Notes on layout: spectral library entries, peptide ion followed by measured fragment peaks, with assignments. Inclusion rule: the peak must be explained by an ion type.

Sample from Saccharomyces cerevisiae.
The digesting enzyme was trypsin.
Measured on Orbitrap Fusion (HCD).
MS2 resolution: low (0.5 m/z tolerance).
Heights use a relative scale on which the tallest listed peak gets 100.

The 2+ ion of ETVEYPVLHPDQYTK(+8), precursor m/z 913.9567
135.99 | 41 "Imm-Y"
155.12 | 17 "y1"
203.09 | 18 "a2"
213.10 | 55 "b2-H2O"
231.06 | 32 "b2"
256.12 | 21 "y2"
312.09 | 71 "b3-H2O"
330.18 | 39 "b3"
419.16 | 22 "y3"
441.14 | 27 "b4-H2O"
459.14 | 69 "b4"
460.16 | 19 "b4 iso1"
505.16 | 18 "y8 2+"
547.31 | 19 "y4"
594.25 | 16 "a5"
603.62 | 77 "y10 2+"
622.30 | 24 "b5"
662.18 | 15 "y5"
684.88 | 52 "y11 2+"
759.35 | 100 "y6"
760.41 | 44 "y6 iso1"
799.10 | 16 "y13 2+"
896.38 | 46 "y7"
905.24 | 52 "precursor-H2O 2+"
1009.48 | 25 "y8"
1010.43 | 19 "y8 iso1"
1205.61 | 38 "y10"
Certainty: 99%